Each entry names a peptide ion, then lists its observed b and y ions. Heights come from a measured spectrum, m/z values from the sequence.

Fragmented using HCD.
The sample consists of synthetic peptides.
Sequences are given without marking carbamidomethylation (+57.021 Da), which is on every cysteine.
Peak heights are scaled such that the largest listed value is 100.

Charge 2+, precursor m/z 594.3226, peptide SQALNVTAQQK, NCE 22
147.113; 8 "y_1"
216.098; 100 "b_2"
275.171; 11 "y_2"
287.135; 80 "b_3"
394.717; 1 "y_7^2+"
400.219; 29 "b_4"
403.230; 13 "y_3"
451.259; 1 "y_8^2+"
474.267; 25 "y_4"
486.777; 8 "y_9^2+"
514.262; 11 "b_5"
550.807; 5 "y_10^2+"
575.315; 77 "y_5"
613.330; 23 "b_6"
674.383; 28 "y_6"
714.378; 6 "b_7"
785.415; 3 "b_8"
788.426; 71 "y_7"
901.510; 40 "y_8"
913.474; 4 "b_9"
972.547; 82 "y_9"
1041.532; 3 "b_10"

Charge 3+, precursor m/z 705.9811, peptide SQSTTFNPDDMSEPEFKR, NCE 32
175.119; 28 "y_1"
216.098; 100 "b_2"
303.130; 17 "b_3"
338.692; 25 "y_5^2+"
450.282; 9 "y_3"
675.803; 66 "y_11^2+"
676.378; 71 "y_5"
732.825; 21 "y_12^2+"
805.420; 16 "y_6"
856.883; 6 "y_14^2+"
892.452; 52 "y_7"
950.923; 19 "y_16^2+"
1023.493; 39 "y_8"
1138.520; 24 "y_9"
1253.547; 7 "y_10"
1350.599; 95 "y_11"
1464.642; 16 "y_12"

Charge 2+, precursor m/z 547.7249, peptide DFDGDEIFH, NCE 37
156.077; 100 "y_1"
263.103; 20 "b_2"
303.145; 78 "y_2"
378.130; 3 "b_3"
416.229; 10 "y_3"
435.151; 3 "b_4"
545.272; 8 "y_4"
660.299; 3 "y_5"
717.320; 14 "y_6"
832.347; 18 "y_7"

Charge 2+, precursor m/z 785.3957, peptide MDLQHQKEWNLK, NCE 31
147.113; 40 "y_1"
247.075; 70 "b_2"
260.197; 51 "y_2"
360.159; 43 "b_3"
374.240; 45 "y_3"
488.217; 22 "b_4"
505.740; 5 "b_8^2+"
541.791; 57 "y_8^2+"
560.319; 53 "y_4"
598.779; 9 "b_9^2+"
605.820; 14 "y_9^2+"
625.276; 48 "b_5"
655.801; 30 "b_10^2+"
662.362; 100 "y_10^2+"
689.362; 39 "y_5"
712.343; 41 "b_11^2+"
719.875; 23 "y_11^2+"
753.335; 45 "b_6"
817.457; 52 "y_6"
881.430; 16 "b_7"
945.515; 46 "y_7"
1010.472; 21 "b_8"
1082.574; 85 "y_8"
1196.552; 17 "b_9"
1210.633; 9 "y_9"
1310.595; 19 "b_10"
1323.717; 2 "y_10"
1423.679; 8 "b_11"
1438.744; 3 "y_11"

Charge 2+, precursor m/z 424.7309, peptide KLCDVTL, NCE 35
132.102; 100 "y_1"
233.150; 54 "y_2"
242.186; 8 "b_2"
259.126; 2 "b_4^2+"
359.184; 8 "b_6^2+"
402.217; 22 "b_3"
517.244; 71 "b_4"
616.312; 46 "b_5"
717.360; 14 "b_6"

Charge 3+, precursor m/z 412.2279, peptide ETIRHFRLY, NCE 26
182.081; 11 "y_1"
231.098; 3 "b_2"
295.165; 5 "y_2"
299.671; 2 "y_4^2+"
319.174; 2 "b_5^2+"
368.200; 18 "y_5^2+"
446.251; 53 "y_6^2+"
451.266; 21 "y_3"
470.759; 8 "b_7^2+"
502.793; 94 "y_7^2+"
527.301; 36 "b_8^2+"
553.317; 100 "y_8^2+"
598.335; 69 "y_4"
637.342; 2 "b_5"
735.394; 16 "y_5"

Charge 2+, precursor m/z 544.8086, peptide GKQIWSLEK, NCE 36
147.113; 43 "y_1"
186.124; 100 "b_2"
276.155; 41 "y_2"
314.182; 53 "b_3"
331.679; 2 "y_5^2+"
389.239; 34 "y_3"
427.266; 14 "b_4"
476.271; 75 "y_4"
613.346; 4 "b_5"
662.351; 82 "y_5"
700.378; 4 "b_6"
775.435; 51 "y_6"
813.462; 2 "b_7"
903.493; 37 "y_7"
942.504; 1 "b_8"

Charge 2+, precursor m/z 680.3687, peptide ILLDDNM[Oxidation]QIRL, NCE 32
132.102; 9 "y_1"
227.175; 81 "b_2"
288.203; 24 "y_2"
401.287; 8 "y_3"
510.743; 4 "y_8^2+"
529.346; 11 "y_4"
567.285; 8 "y_9^2+"
623.827; 5 "y_10^2+"
676.381; 6 "y_5"
790.424; 19 "y_6"
905.451; 35 "y_7"
1020.478; 81 "y_8"
1133.562; 100 "y_9"
1246.646; 12 "y_10"